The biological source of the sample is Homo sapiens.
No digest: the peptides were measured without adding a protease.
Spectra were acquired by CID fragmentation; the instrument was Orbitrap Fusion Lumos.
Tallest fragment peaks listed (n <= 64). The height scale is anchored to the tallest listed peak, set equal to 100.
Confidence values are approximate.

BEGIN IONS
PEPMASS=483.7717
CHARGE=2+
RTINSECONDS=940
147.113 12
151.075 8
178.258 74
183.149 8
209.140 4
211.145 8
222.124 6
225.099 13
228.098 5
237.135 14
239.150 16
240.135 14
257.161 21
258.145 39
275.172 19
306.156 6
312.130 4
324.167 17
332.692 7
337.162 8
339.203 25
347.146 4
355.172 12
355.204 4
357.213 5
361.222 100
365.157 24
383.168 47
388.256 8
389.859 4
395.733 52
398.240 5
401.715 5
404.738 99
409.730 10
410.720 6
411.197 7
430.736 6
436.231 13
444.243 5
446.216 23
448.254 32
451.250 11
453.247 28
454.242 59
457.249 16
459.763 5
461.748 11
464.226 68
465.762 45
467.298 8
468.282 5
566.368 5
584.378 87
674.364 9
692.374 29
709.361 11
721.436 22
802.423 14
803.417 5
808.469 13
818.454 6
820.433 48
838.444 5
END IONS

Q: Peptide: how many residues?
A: The peptide is 9 residues long.

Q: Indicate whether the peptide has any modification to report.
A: Negative.

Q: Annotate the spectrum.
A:
- y1, 147.113
- y2, 275.172
- y3, 388.256
- y5, 584.378
- y6, 721.436
- y6^2, 361.222
- y7, 808.469
- y7^2, 404.738
- y8^2, 448.254
- b4, 383.168
- b7, 692.374
- b8, 820.433
- b8^2, 410.720
- y2-18, 257.161
- y2-17, 258.145
- y4-18, 467.298
- y4-17, 468.282
- y7-18^2, 395.733
- b3-18, 228.098
- b4-18, 365.157
- b5-18, 464.226
- b7-18, 674.364
- b8-18, 802.423
- b8-18^2, 401.715
- a4, 355.172
- PI-28 internal, 183.149
- HV-28 internal, 209.140
- PI internal, 211.145
- SH internal, 225.099
- HV internal, 237.135
- SHV-18 internal, 306.156
- SSH internal, 312.130
- SHV internal, 324.167
- PIQ internal, 339.203
- SSHV internal, 411.197

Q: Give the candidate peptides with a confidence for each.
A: {"ASSHVPIQK": "almost certain"}